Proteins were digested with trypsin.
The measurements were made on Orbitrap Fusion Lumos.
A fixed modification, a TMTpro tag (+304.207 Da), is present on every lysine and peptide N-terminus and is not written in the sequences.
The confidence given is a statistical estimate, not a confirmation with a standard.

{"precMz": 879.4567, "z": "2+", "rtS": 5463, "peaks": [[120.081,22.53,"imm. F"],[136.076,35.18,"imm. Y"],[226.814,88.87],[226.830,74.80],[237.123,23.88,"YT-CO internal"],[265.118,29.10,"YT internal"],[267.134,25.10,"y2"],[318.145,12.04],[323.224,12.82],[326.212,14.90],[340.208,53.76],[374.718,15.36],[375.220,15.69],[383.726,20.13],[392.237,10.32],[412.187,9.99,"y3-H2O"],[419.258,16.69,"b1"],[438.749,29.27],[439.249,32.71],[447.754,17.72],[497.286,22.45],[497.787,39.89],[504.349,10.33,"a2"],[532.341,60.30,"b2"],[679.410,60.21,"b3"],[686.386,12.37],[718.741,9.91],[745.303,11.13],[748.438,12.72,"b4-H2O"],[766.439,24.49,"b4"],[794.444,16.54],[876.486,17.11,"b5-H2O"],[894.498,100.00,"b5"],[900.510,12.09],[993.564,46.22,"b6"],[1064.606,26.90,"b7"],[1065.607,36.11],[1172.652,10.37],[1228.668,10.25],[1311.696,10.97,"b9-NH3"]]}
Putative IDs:
1. NLFSQVAYTYTF (confident, 99%)
PTMs: only the fixed ones
Formula: C78[13C]7H121N15[15N]2O23
Calculated monoisotopic mass: 1756.8997 Da
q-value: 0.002
Source protein: Major outer membrane protein (Bd0427, Q6MQN4)
Protein's organism: Bdellovibrio bacteriovorus
Measured neutral mass: 1756.899 Da
Stretches of unproven order: Y8-Y10, T11-F12